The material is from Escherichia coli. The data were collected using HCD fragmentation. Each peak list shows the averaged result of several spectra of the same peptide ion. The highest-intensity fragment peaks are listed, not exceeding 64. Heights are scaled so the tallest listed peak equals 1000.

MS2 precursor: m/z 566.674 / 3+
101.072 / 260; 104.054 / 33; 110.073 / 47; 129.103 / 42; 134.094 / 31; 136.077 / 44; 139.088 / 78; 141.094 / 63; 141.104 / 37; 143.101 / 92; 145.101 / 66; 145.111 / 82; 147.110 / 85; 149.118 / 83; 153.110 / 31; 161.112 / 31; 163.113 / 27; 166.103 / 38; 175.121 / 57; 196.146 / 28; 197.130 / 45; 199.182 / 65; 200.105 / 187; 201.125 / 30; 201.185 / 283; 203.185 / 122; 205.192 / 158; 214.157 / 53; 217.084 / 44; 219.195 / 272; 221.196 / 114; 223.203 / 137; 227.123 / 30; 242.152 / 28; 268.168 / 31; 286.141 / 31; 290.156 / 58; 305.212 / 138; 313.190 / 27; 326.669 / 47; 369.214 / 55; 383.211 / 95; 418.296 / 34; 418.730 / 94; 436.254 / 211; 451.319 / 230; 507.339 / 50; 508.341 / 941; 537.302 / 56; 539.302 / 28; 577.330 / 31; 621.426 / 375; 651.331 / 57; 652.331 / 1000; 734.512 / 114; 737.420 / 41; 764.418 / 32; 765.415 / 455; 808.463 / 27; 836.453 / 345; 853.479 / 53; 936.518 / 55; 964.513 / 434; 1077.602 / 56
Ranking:
* [iTRAQ8plex]-MTDIAQLLGK[iTRAQ8plex]: secure, 99%
PTMs: an iTRAQ 8-plex tag on the N-terminus and an iTRAQ 8-plex tag on K10
Calculated mass: 1697.0007 Da
From protein: Fructose-bisphosphate aldolase class 1 (fbaB, P0A991)
Residues: 1-10
Species: Escherichia coli
Assignments:
101.072 / 260 = immonium Q; 104.054 / 33 = immonium M; 110.073 / 47 = ?; 129.103 / 42 = ?; 134.094 / 31 = ?; 136.077 / 44 = ?; 139.088 / 78 = ?; 141.094 / 63 = ?; 141.104 / 37 = ?; 143.101 / 92 = ?; 145.101 / 66 = ?; 145.111 / 82 = ?; 147.110 / 85 = ?; 149.118 / 83 = ?; 153.110 / 31 = ?; 161.112 / 31 = ?; 163.113 / 27 = ?; 166.103 / 38 = ?; 175.121 / 57 = ?; 196.146 / 28 = ?; 197.130 / 45 = ?; 199.182 / 65 = ?; 200.105 / 187 = AQ internal; 201.125 / 30 = ?; 201.185 / 283 = ?; 203.185 / 122 = ?; 205.192 / 158 = ?; 214.157 / 53 = QL-CO internal; 217.084 / 44 = TD internal; 219.195 / 272 = ?; 221.196 / 114 = ?; 223.203 / 137 = ?; 227.123 / 30 = ?; 242.152 / 28 = QL internal; 268.168 / 31 = ?; 286.141 / 31 = ?; 290.156 / 58 = ?; 305.212 / 138 = cleaved tag; 313.190 / 27 = IAQ internal; 326.669 / 47 = ?; 369.214 / 55 = ?; 383.211 / 95 = ?; 418.296 / 34 = ?; 418.730 / 94 = ?; 436.254 / 211 = b1; 451.319 / 230 = y1; 507.339 / 50 = ?; 508.341 / 941 = y2; 537.302 / 56 = b2; 539.302 / 28 = ?; 577.330 / 31 = ?; 621.426 / 375 = y3; 651.331 / 57 = ?; 652.331 / 1000 = b3; 734.512 / 114 = y4; 737.420 / 41 = a4; 764.418 / 32 = ?; 765.415 / 455 = b4; 808.463 / 27 = a5; 836.453 / 345 = b5; 853.479 / 53 = ?; 936.518 / 55 = a6; 964.513 / 434 = b6; 1077.602 / 56 = b7